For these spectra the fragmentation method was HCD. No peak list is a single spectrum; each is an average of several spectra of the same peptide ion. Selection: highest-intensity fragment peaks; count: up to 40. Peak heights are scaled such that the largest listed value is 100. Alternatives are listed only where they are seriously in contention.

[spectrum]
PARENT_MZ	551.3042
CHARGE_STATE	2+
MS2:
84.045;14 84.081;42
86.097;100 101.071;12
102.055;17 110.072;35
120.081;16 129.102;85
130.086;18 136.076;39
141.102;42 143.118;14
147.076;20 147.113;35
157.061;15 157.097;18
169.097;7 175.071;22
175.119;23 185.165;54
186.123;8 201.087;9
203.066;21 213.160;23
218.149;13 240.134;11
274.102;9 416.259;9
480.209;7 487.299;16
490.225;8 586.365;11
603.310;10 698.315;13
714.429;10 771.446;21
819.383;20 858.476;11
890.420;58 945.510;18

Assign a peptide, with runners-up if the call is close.
#1 GVSSGGAVAGALR | 99%

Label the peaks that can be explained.
175.119  y1 +R
416.259  y4 +GAL
487.299  y5 +A
586.365  y6 +V
714.429  y8 +GA
771.446  y9 +G
858.476  y10 +S
945.510  y11 +S
157.097  b2 +GV
129.102  a2
86.097  immonium L/I

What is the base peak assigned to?
For m/z 86.097, the assignment is immonium L/I: the immonium ion of leucine or isoleucine.

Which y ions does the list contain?
y1, y4, y5, y6, y8, y9, y10 and y11.

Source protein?
Cysteine synthase B (cysM, P16703), residues 253 to 265.

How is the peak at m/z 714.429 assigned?
At m/z 714.429: y8, corresponding to the last 8 residues (GAVAGALR), charge 1+.